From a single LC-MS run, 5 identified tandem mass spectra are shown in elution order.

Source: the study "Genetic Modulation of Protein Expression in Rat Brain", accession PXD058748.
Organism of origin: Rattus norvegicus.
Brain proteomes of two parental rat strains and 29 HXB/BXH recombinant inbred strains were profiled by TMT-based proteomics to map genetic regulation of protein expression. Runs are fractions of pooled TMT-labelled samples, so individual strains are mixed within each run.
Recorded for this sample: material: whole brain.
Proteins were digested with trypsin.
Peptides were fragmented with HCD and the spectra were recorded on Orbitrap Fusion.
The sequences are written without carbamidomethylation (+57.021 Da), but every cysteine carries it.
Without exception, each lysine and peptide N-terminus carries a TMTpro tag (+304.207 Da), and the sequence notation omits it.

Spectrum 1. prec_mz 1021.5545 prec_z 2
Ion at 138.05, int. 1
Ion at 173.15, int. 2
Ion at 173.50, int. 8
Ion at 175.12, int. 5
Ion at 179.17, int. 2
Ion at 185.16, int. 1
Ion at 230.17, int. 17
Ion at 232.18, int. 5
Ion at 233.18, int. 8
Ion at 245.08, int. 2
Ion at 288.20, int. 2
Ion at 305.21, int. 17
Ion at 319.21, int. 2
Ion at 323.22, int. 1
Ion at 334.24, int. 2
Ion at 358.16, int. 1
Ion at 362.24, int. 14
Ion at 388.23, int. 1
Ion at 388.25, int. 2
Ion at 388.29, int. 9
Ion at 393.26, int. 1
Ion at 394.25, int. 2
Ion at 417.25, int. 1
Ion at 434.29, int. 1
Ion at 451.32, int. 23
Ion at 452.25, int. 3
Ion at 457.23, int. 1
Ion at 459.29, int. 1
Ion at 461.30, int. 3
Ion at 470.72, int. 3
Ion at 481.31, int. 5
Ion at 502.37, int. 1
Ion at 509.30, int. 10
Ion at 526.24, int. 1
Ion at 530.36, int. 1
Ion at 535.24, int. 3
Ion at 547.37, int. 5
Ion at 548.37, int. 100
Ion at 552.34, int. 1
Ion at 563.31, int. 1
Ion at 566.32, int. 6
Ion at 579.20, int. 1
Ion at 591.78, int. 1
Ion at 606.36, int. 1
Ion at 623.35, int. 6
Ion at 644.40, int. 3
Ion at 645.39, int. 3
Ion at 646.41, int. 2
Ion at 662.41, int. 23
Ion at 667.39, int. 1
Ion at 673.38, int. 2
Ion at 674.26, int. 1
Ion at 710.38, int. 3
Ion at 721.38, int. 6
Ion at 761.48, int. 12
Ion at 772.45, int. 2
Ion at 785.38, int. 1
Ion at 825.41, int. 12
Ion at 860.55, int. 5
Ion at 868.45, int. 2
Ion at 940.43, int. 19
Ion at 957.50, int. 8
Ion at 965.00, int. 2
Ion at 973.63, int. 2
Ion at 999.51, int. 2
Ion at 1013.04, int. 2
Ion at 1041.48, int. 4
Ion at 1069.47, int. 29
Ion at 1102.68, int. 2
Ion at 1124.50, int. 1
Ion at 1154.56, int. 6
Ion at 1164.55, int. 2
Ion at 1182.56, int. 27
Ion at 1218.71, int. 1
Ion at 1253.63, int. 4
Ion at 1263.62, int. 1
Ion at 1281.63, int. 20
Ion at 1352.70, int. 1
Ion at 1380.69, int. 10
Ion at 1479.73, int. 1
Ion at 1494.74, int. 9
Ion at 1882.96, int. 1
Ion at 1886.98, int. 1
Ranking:
* GFGGSDDELVVNPK - 0.99
Elemental formula: C78[13C]14H146N18[15N]4O29 | Precursor error: -1.6 ppm | Matched intensity: 75% | Source protein: GATOR1 complex protein DEPDC5 (Depdc5, A0A8I5YBC5) | Measured neutral mass: 2041.094 Da
Fragment matches:
int DE: 245.08
whole tag: 305.21
a1: 334.24
int DEL: 358.16
b1: 362.24
y1-NH3: 434.29
y1: 451.32
int DELV: 457.23
a2: 481.31
b2: 509.30
y2-H2O: 530.36
y2: 548.37
b3: 566.32
b4: 623.35
y3-H2O: 644.40
y3-NH3: 645.39
y3: 662.41
b5: 710.38
y4: 761.48
b6: 825.41
y5: 860.55
b7: 940.43
y6: 973.63
parent-NH3++: 1013.04
a8: 1041.48
b8: 1069.47
y7: 1102.68
a9: 1154.56
b9-H2O: 1164.55
b9: 1182.56
a10: 1253.63
b10-H2O: 1263.62
b10: 1281.63
a11: 1352.70
b11: 1380.69
b12: 1494.74

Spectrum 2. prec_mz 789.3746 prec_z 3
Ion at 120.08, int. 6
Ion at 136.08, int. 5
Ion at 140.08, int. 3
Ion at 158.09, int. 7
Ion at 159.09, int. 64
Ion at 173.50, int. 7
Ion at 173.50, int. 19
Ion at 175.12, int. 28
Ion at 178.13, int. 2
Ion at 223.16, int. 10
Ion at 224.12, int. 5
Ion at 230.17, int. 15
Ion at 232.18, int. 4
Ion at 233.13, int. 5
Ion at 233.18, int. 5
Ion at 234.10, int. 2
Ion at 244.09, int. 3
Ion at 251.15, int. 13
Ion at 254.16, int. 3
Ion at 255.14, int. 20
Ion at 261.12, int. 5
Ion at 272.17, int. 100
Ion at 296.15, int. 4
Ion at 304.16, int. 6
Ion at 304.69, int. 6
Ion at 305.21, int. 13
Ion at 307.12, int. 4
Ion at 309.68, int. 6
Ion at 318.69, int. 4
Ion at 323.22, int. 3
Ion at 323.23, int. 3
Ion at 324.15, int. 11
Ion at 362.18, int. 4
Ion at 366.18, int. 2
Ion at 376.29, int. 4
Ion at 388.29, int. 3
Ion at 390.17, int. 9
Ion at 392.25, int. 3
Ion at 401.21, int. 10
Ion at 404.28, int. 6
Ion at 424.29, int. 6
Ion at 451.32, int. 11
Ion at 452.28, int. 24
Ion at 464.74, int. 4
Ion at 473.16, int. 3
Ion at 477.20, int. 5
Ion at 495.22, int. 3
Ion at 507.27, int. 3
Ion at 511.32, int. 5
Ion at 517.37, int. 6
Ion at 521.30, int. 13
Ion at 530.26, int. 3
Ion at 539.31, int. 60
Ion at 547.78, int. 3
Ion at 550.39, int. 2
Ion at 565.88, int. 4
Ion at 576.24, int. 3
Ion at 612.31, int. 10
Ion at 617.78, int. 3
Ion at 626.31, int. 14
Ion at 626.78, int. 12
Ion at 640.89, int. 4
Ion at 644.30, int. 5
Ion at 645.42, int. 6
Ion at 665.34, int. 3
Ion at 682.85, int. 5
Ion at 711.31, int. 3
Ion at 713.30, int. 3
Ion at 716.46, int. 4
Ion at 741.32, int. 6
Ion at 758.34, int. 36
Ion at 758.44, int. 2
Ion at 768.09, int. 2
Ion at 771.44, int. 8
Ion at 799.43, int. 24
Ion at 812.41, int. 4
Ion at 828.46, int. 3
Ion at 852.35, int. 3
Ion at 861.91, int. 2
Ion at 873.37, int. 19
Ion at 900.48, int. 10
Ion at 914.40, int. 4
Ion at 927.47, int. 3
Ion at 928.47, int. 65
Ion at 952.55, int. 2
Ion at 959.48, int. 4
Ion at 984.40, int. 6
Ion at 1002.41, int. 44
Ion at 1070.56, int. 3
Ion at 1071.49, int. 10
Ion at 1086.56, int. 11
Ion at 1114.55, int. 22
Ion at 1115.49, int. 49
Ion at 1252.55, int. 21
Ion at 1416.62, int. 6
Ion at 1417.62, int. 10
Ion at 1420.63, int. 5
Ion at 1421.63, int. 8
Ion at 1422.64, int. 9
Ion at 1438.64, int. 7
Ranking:
* FSPYEWHLEDNNEEPR - 0.99
Elemental formula: C100[13C]7H149N25[15N]2O34 | Precursor error: +3.5 ppm | Matched intensity: 78% | Source protein: Glutamate receptor 3 (Gria3, P19492) | Measured neutral mass: 2365.102 Da
Fragment matches:
imm. F: 120.08
imm. Y: 136.08
y1-NH3: 158.09
imm. W: 159.09
y1: 175.12
int HL-CO: 223.16
int PY-CO: 233.13
int NE: 244.09
int HL: 251.15
y2-H2O: 254.16
y2-NH3: 255.14
int PY: 261.12
y2: 272.17
int WH-CO: 296.15
whole tag: 305.21
int WH: 324.15
int PYE: 390.17
y3: 401.21
a1: 424.29
b1: 452.28
int EDNN: 473.16
int SPYE: 477.20
int HLED: 495.22
a2: 511.32
b2-H2O: 521.30
y4: 530.26
b2: 539.31
int PYEW: 576.24
y10-H2O++: 617.78
b7++: 626.31
y10++: 626.78
y5: 644.30
b8++: 682.85
y11-NH3++: 711.31
int PYEWH: 713.30
y6-NH3: 741.32
y6: 758.34
a4: 771.44
b4: 799.43
b11++: 861.91
y7: 873.37
a5: 900.48
y14++: 914.40
b5: 928.47
y8-H2O: 984.40
y8: 1002.41
a6: 1086.56
b6: 1114.55
y9: 1115.49
y10: 1252.55
y11-H2O: 1420.63
y11-H2O isotope: 1421.63
y11-H2O 2nd isotope: 1422.64
y11: 1438.64

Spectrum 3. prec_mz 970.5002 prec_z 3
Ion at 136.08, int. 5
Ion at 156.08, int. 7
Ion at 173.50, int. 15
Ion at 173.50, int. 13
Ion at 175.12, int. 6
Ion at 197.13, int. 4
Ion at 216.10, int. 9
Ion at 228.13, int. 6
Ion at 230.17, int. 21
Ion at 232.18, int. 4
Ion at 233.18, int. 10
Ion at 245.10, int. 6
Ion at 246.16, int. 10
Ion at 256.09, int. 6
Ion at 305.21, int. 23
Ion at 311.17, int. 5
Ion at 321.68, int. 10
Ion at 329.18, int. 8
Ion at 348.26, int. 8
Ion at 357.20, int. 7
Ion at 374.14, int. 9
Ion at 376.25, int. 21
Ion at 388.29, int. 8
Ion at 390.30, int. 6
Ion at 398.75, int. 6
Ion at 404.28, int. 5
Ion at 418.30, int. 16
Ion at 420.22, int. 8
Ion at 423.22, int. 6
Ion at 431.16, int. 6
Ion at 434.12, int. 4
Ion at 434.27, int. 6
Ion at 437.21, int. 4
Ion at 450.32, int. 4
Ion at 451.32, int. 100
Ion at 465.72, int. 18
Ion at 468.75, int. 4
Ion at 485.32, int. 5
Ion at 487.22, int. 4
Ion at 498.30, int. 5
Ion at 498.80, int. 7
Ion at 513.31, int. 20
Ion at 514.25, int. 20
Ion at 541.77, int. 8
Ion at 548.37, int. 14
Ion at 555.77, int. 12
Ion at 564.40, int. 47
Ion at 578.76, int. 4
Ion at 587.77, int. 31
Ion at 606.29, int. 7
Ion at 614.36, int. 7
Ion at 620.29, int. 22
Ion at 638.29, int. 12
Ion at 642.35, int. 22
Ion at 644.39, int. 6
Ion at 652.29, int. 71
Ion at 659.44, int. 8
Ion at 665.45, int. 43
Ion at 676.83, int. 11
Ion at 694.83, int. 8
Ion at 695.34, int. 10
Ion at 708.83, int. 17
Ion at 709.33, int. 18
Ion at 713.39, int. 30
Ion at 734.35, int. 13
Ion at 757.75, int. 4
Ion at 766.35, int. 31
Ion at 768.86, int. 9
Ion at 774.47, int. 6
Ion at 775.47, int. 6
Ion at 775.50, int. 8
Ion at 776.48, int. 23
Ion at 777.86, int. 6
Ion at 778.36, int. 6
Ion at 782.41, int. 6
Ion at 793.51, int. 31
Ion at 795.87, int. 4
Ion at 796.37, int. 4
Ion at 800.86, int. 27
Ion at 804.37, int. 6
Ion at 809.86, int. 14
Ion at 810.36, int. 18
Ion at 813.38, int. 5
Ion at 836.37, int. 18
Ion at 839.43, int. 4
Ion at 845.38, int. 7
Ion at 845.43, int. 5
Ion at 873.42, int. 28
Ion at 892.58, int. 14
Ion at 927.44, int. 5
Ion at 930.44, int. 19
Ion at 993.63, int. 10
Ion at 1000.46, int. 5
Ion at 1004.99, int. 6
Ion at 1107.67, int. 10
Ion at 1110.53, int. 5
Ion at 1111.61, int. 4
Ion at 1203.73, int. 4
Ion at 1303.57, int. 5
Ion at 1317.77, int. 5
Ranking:
* AHEACGPM[Oxidation]EIDSALNTVQTLK - 0.99
Elemental formula: C111[13C]14H207N29[15N]4O41S2 | Precursor error: -4.5 ppm | Matched intensity: 68% | Source protein: Talin 2 (Tln2, D3ZA84) | Measured neutral mass: 2908.479 Da
Fragment matches:
int NT: 216.10
int LN: 228.13
int PM[Oxidation]: 245.10
whole tag: 305.21
int LNT-H2O: 311.17
b3++: 321.68
int LNT: 329.18
a1: 348.26
b4++: 357.20
int PM[Oxidation]E: 374.14
b1: 376.25
int GPM[Oxidation]E: 431.16
b5++: 437.21
y1: 451.32
b6++: 465.72
a2: 485.32
int PM[Oxidation]EI: 487.22
b2: 513.31
b7++: 514.25
y2: 564.40
b8-H2O++: 578.76
b8++: 587.77
a3: 614.36
b3: 642.35
b9++: 652.29
y3: 665.45
b10++: 708.83
b10++ isotope: 709.33
b4: 713.39
b11++: 766.35
y4-H2O: 775.50
y4-NH3: 776.48
y4: 793.51
b12-H2O++: 800.86
b12++: 809.86
b12++ isotope: 810.36
b13-H2O++: 836.37
b13++: 845.38
a5: 845.43
b5: 873.42
y5: 892.58
b6: 930.44
y6: 993.63
b16-H2O++: 1000.46
y7: 1107.67
b8-CH4SO: 1110.53
y8-NH3: 1203.73
b9: 1303.57

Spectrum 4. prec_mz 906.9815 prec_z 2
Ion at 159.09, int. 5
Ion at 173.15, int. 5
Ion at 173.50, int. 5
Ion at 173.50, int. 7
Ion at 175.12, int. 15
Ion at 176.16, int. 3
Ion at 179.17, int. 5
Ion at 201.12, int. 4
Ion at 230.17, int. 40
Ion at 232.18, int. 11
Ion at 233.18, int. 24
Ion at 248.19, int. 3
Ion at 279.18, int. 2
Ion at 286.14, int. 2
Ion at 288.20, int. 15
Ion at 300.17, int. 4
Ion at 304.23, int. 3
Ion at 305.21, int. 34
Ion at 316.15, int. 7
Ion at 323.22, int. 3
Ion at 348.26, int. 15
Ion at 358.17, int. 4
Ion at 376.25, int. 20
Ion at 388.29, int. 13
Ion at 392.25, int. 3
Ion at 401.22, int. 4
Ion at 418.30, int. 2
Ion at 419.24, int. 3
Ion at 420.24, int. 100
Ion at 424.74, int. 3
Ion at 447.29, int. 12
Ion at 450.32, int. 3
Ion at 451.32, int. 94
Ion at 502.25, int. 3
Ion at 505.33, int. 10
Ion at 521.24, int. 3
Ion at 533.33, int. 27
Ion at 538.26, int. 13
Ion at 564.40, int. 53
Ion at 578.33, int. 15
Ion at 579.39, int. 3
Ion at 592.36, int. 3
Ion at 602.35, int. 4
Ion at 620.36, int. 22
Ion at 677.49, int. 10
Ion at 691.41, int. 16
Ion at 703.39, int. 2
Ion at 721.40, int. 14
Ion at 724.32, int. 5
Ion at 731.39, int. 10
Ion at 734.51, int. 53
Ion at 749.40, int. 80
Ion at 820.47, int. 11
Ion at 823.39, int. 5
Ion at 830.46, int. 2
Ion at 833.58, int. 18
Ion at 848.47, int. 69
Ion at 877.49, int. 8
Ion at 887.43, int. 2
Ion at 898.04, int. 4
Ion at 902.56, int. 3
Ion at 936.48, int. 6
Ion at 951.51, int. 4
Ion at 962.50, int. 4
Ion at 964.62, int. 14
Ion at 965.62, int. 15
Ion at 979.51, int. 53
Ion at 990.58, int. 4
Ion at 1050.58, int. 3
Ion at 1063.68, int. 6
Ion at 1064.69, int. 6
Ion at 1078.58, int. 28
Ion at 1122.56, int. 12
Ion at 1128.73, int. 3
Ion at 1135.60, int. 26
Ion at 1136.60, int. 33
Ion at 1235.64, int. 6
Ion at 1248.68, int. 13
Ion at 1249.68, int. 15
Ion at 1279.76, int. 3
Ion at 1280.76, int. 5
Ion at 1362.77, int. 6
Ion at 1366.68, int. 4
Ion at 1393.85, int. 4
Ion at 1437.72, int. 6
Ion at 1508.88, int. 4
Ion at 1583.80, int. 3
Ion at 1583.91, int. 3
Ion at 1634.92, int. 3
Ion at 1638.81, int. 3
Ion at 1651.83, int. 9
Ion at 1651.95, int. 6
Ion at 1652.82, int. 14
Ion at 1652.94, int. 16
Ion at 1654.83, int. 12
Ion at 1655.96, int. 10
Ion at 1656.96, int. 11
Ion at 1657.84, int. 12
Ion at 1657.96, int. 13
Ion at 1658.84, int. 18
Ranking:
* AAMIWIVGEYAER - 0.90
Elemental formula: C77[13C]7H130N18[15N]2O22S | Precursor error: -4.4 ppm | Matched intensity: 15% | Measured neutral mass: 1811.948 Da
Fragment matches:
imm. W: 159.09
y1: 175.12
whole tag: 305.21
a1: 348.26
y3-NH3: 358.17
b1: 376.25
b2: 447.29
y4-NH3: 521.24
y4: 538.26
b3: 578.33
b4: 691.41
y6: 724.32
y7: 823.39
b5: 877.49
y8: 936.48
b6: 990.58
y9: 1122.56
y10: 1235.64
y11: 1366.68
y12: 1437.72

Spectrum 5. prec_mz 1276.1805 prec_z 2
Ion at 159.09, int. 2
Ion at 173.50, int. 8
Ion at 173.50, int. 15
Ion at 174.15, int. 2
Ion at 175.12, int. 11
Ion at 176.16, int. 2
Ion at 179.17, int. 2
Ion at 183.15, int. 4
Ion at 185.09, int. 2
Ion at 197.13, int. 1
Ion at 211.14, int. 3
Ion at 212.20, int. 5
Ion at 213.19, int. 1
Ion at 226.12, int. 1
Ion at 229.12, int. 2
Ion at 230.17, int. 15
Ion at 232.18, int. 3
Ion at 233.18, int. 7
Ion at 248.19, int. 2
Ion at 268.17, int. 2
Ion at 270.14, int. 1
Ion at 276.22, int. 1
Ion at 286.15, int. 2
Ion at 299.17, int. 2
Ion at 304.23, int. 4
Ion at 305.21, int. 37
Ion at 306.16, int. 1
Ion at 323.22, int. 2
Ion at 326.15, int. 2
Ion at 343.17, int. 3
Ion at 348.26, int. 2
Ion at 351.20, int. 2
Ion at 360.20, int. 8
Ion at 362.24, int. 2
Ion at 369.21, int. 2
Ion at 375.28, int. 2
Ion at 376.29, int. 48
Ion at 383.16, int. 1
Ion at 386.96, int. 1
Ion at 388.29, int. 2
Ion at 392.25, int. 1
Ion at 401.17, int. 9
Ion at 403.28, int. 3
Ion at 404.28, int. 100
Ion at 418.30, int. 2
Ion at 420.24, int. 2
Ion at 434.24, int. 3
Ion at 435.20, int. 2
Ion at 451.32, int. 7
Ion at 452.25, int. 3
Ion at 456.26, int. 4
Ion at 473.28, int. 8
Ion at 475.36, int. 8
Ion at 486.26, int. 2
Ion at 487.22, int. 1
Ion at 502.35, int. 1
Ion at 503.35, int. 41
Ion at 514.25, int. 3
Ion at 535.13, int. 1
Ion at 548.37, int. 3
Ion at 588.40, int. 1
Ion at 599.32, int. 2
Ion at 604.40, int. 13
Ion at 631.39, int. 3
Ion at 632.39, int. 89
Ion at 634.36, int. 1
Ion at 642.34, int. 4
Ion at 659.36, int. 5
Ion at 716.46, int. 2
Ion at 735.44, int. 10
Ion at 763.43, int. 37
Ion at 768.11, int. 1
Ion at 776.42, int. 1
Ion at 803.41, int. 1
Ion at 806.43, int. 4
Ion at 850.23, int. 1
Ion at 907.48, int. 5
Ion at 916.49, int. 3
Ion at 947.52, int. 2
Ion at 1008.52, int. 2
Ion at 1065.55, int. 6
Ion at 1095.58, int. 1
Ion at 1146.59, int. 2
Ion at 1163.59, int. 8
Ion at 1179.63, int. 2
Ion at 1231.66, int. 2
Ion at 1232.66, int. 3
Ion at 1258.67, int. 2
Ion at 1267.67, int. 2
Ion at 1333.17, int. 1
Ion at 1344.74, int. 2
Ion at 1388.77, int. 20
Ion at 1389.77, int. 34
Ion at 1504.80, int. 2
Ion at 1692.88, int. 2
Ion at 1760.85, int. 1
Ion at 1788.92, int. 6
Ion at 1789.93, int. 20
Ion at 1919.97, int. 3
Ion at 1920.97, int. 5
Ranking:
* VVEMPSTDLPLGTTFWLGQR - 0.99
Elemental formula: C110[13C]7H184N26[15N]2O33S | Precursor error: -0.5 ppm | Matched intensity: 72% | Measured neutral mass: 2550.346 Da
Fragment matches:
imm. W: 159.09
y1: 175.12
int LP-CO: 183.15
int PS: 185.09
int LP: 211.14
int VE: 229.12
int PLG: 268.17
y2-NH3: 286.15
int LGQ: 299.17
whole tag: 305.21
y3-NH3: 343.17
y3: 360.20
int PLGT: 369.21
a1: 376.29
int PSTD: 401.17
b1: 404.28
int TFW: 435.20
y4-NH3: 456.26
y4: 473.28
a2: 475.36
b2: 503.35
int PSTDL: 514.25
a3: 604.40
b3: 632.39
y5-NH3: 642.34
y5: 659.36
a4: 735.44
b4: 763.43
y6: 806.43
y7: 907.48
b6: 947.52
y8: 1008.52
y9: 1065.55
b8: 1163.59
b9-H2O: 1258.67
parent-NH3++: 1267.67
y12: 1388.77
y16: 1788.92
y17: 1919.97
y17 isotope: 1920.97